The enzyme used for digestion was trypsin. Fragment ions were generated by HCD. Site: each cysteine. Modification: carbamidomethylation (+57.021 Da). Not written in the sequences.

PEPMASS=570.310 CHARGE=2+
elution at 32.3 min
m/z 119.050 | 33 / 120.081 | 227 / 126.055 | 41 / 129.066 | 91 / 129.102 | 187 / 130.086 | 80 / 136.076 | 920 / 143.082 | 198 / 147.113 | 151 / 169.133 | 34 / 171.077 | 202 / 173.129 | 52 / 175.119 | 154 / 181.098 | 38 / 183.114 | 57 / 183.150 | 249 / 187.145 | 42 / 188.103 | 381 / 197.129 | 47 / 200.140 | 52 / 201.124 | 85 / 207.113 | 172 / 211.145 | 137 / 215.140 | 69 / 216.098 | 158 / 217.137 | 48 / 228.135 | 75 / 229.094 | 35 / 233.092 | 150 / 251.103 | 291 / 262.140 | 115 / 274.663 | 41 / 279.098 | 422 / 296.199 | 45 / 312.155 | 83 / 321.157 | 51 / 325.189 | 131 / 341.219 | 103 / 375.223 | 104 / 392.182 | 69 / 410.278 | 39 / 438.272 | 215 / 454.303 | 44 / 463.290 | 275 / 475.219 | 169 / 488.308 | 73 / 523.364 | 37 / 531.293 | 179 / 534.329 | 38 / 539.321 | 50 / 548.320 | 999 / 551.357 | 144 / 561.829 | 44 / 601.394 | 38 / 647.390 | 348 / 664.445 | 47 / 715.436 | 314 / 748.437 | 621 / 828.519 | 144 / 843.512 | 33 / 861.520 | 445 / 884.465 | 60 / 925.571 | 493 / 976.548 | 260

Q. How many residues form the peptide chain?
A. It has 9 residues.

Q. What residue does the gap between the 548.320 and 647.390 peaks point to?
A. The peaks are 99.070 apart, matching valine (V) with residue mass 99.068.

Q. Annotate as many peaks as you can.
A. 175.119 = y1 +R; 548.320 = y4 +PLY; 274.663 = y4^2; 647.390 = y5 +V; 748.437 = y6 +T; 861.520 = y7 +L; 976.548 = y8 +D; 279.098 = b2 +YD; 392.182 = b3 +L; 321.157 = y2-17; 531.293 = y4-17; 843.512 = y7-18; 475.219 = b4-18; 251.103 = a2; 169.133 = internal VP-28; 173.129 = internal TV-28; 183.114 = internal TV-18; 183.150 = internal PL-28; 187.145 = internal LT-28; 197.129 = internal VP; 201.124 = internal TV; 211.145 = internal PL; 215.140 = internal LT; 136.076 = imm(Y)

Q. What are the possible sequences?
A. YDLTVPLYR
Confidence in the match: 0.99

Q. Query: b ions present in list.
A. b2 and b3.

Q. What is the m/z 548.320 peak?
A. The ion at m/z 548.320 is y4, corresponding to the last 4 residues (PLYR), charge 1+.

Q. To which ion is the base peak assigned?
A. The peak at m/z 548.320 is assigned to y4, which represents the last 4 residues (PLYR), charge 1+.

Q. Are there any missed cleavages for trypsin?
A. The peptide contains none.